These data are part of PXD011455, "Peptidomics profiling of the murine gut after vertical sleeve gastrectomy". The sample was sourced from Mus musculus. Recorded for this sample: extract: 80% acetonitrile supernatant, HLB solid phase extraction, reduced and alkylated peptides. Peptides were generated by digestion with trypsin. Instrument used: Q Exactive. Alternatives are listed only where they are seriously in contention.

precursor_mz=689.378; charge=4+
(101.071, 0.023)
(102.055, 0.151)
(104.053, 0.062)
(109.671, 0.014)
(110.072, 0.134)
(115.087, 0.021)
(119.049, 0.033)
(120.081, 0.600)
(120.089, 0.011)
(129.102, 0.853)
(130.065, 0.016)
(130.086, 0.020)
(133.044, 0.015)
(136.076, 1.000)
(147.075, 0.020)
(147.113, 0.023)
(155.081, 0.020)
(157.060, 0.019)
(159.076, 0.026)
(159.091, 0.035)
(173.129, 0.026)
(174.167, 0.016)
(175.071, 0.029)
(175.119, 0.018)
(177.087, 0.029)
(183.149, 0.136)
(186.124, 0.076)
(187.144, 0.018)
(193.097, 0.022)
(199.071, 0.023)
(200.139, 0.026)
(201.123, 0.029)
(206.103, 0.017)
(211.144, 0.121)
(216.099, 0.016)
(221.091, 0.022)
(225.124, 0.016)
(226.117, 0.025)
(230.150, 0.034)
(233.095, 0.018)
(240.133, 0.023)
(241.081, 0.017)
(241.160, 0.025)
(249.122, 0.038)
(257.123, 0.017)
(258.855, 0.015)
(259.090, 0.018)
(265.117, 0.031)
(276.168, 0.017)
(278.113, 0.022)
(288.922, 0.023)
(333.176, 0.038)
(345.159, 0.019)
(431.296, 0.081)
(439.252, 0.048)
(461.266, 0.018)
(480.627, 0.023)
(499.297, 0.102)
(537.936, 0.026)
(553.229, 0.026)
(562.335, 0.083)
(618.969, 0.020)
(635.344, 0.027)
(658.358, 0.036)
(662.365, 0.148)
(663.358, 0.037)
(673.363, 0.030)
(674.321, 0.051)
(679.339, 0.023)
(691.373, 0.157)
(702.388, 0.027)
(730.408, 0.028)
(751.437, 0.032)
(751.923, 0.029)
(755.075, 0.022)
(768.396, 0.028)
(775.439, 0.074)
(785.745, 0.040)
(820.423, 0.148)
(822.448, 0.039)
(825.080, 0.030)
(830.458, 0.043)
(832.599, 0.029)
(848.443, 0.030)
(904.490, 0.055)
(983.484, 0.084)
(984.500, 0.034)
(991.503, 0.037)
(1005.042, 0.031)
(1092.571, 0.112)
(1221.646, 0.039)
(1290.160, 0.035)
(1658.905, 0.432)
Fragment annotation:
m/z 101.071: immonium Q
m/z 102.055: immonium E
m/z 104.053: immonium M
m/z 129.102: y_1-H2O
m/z 130.086: y_1-NH3
m/z 136.076: immonium Y
m/z 147.113: y_1
m/z 183.149: int(PI-CO)
m/z 186.124: int(GK)
m/z 211.144: int(PI)
m/z 230.150: int(TK)
m/z 241.081: int(EE-H2O)
m/z 259.090: int(EE)
m/z 265.117: int(TY)
m/z 431.296: y_4
m/z 439.252: int(PIID)
m/z 499.297: b_4
m/z 562.335: y_5
m/z 662.365: b_5
m/z 673.363: y_6-H2O
m/z 691.373: y_6
m/z 775.439: b_6
m/z 820.423: y_7
m/z 904.490: b_7
m/z 983.484: y_8
m/z 991.503: b_8
m/z 1092.571: b_9
m/z 1658.905: b_14
Possible peptides: {"RIQTYLESTKPIIDLYEEMGKVK": "99%"}
Mods: none
Formula: C124H204N30O38S
Calculated monoisotopic mass: 2753.4674 Da
Matched intensity: 64%
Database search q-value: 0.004
Protein match: UMP-CMP kinase (Cmpk1, Q9DBP5)
Position in protein: 151-173
Precursor neutral mass: 2753.483 Da
Order not shown by the fragments: R1-T4, K10-D14, G20-V22